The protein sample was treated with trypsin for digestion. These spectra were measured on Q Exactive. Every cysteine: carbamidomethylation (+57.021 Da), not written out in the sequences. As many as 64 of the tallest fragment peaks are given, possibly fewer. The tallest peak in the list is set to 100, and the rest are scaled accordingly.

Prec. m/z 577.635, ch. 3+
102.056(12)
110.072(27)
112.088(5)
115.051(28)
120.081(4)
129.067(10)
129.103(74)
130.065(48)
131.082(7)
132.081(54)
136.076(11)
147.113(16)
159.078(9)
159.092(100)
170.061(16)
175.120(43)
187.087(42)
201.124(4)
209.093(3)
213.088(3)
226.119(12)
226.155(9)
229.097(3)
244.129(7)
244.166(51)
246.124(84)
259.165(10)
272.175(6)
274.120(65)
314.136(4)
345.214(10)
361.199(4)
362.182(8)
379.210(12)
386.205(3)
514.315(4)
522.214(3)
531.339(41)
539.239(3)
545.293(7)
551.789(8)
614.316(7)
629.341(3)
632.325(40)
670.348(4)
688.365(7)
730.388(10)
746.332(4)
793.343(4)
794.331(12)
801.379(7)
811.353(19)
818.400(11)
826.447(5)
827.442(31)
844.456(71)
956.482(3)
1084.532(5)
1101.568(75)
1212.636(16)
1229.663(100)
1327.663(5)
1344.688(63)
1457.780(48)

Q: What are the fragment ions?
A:
ion	m/z
y1	175.120
y4	531.339
y10	1101.568
y11	1229.663
y12	1344.688
y13	1457.780
b2	274.120
y4-NH3	514.315
y5-NH3	629.341
y6-NH3	730.388
y7-H2O	826.447
y7-NH3	827.442
y8-NH3	956.482
y10-NH3	1084.532
y11-NH3	1212.636
y12-NH3	1327.663
a2	246.124
internal GA	129.067
internal TV	201.124
internal DK	244.129
internal PTD	314.136
internal KGAE	386.205
E immonium	102.056
R-NH3 immonium	112.088
W immonium	159.092

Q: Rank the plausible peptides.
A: SWLDKGAEPTDTVRR - 95%

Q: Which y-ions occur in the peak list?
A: y1, y4, y10, y11, y12 and y13.

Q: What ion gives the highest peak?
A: Identity of m/z 159.092: W immonium - the immonium ion of tryptophan.

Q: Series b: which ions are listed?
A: b2.